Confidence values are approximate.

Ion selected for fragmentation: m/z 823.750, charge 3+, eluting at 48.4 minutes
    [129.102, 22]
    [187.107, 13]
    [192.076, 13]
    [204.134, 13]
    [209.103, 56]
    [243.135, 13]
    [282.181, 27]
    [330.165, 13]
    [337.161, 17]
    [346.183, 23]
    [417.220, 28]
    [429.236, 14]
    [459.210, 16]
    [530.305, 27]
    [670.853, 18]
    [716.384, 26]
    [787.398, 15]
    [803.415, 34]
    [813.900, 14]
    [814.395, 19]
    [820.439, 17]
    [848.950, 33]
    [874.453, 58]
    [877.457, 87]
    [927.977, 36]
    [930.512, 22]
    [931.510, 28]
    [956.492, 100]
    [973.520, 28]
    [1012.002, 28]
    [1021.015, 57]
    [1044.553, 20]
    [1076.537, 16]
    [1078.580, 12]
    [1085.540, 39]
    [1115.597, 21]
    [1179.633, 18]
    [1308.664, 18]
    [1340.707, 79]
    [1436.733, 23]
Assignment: VSLEEGTGGGGGKPQAAVASWLAGGGR
Confidence in the match: 90%
PTMs: none
Monoisotopic mass: 2468.2408 Da
Explained intensity: 68%
Bond coverage: 17 of 26
Taxon: Homo sapiens
Order not fixed by the main ion series: V1-S2, T7-G8, G10-K13, P14-Q15, G24-R27
Ions assigned:
    [129.102, 22] n/a
    [187.107, 13] b2+
    [192.076, 13] n/a
    [204.134, 13] n/a
    [209.103, 56] n/a
    [243.135, 13] int. LE
    [282.181, 27] b3-H2O+
    [330.165, 13] int. SLE
    [337.161, 17] n/a
    [346.183, 23] y4+
    [417.220, 28] y5+
    [429.236, 14] b4+
    [459.210, 16] int. SLEE
    [530.305, 27] y6+
    [670.853, 18] y14++
    [716.384, 26] y7+
    [787.398, 15] n/a
    [803.415, 34] y8+
    [813.900, 14] n/a
    [814.395, 19] n/a
    [820.439, 17] y18++
    [848.950, 33] y19++
    [874.453, 58] y9+
    [877.457, 87] n/a
    [927.977, 36] y21++
    [930.512, 22] n/a
    [931.510, 28] n/a
    [956.492, 100] y22++
    [973.520, 28] y10+
    [1012.002, 28] y23-H2O++
    [1021.015, 57] y23++
    [1044.553, 20] y11+
    [1076.537, 16] y24-H2O++
    [1078.580, 12] n/a
    [1085.540, 39] y24++
    [1115.597, 21] y12+
    [1179.633, 18] n/a
    [1308.664, 18] n/a
    [1340.707, 79] y14+
    [1436.733, 23] n/a

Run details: Organism(s): Homo sapiens. Spectra were acquired by HCD fragmentation.